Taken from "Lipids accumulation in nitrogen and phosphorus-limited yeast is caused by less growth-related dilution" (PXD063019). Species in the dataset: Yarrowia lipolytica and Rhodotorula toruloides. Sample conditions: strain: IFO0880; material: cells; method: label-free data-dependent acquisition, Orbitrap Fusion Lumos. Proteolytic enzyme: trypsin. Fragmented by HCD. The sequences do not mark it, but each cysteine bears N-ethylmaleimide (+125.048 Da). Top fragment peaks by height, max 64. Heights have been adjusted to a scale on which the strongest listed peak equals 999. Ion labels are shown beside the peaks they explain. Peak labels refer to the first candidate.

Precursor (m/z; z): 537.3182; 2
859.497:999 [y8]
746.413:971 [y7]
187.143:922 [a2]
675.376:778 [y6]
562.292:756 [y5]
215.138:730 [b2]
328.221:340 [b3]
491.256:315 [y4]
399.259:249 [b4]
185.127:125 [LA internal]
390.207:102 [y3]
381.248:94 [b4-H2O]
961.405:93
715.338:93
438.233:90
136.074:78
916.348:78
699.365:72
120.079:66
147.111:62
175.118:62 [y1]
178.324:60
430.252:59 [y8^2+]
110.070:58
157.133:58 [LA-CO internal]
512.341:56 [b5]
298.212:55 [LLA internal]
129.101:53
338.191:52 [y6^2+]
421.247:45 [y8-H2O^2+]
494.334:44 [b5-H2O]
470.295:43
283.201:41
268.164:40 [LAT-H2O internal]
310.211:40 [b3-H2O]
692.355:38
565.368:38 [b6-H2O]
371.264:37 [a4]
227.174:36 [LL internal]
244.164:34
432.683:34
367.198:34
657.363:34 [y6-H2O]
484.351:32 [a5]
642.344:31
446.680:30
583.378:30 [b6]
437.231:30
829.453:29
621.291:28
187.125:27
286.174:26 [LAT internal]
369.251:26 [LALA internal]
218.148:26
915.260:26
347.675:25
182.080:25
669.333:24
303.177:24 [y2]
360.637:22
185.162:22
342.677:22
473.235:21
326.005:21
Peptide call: TLLALATSQR
ID confidence: confident
Calculated mass: 1072.6241 Da
Precursor mass error: -2.1 ppm
Share of listed intensity explained: 83%
Cleavages seen: 8 of 9
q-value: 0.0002
Measured neutral mass: 1072.622 Da
Termini: one end was not made by the enzyme